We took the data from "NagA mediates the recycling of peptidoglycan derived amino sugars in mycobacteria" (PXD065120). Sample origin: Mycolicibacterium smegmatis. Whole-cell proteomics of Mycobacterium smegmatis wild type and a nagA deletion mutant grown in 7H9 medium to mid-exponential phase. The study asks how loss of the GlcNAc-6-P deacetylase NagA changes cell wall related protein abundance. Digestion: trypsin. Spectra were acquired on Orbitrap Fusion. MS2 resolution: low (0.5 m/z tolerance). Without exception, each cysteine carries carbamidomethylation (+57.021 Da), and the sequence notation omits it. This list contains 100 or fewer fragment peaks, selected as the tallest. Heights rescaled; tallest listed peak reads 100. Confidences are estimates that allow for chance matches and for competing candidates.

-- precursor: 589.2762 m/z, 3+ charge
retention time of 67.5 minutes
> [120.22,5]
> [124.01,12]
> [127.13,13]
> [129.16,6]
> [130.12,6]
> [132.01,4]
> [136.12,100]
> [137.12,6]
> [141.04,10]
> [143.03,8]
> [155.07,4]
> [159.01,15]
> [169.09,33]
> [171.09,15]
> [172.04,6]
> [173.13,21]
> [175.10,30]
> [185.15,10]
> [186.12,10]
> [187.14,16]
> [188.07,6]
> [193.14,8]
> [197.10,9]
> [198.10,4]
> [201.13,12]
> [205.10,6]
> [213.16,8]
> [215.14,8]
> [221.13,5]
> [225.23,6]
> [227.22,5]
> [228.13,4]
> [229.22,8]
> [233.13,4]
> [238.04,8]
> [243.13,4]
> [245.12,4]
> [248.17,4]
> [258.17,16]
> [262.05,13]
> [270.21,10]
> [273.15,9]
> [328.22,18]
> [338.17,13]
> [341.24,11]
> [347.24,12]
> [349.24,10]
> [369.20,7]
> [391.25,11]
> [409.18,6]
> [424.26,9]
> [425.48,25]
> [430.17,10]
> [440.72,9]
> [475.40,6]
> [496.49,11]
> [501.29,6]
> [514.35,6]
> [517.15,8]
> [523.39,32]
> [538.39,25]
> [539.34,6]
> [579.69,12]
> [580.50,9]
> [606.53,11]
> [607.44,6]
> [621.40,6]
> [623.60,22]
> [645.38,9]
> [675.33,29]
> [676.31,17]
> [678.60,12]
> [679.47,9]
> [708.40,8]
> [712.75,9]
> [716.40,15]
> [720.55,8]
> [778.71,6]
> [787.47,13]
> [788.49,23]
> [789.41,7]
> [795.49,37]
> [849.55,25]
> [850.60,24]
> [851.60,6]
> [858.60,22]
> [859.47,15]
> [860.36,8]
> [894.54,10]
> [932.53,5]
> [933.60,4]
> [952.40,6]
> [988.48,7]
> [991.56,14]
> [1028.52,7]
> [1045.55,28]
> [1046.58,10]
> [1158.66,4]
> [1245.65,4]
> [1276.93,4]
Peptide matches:
* GDYGQSLGEALHFTDR (99%)
Theoretical neutral mass: 1764.8067 Da; Share of listed intensity explained: 37%; Bonds covered: 11 of 15; Protein match: SnoaL-like domain-containing protein (MSMEG_0636, A0QQ58)
Peaks accounted for:
m/z 120.22: Imm-F
m/z 136.12: Imm-Y
m/z 155.07: b2-H2O
m/z 173.13: b2
m/z 175.10: y1
m/z 273.15: y2-NH3
m/z 338.17: y5 2+
m/z 391.25: y3
m/z 514.35: y9-H2O 2+
m/z 523.39: y9 2+
m/z 538.39: y4
m/z 539.34: y4 isotope
m/z 579.69: y10 2+
m/z 623.60: y11 2+
m/z 675.33: y5
m/z 787.47: b15-H2O 2+
m/z 788.49: y6
m/z 789.41: y6 isotope
m/z 859.47: y7
m/z 860.36: y7 isotope
m/z 988.48: y8
m/z 1028.52: y9-NH3
m/z 1045.55: y9
m/z 1046.58: y9 isotope
m/z 1158.66: y10
m/z 1245.65: y11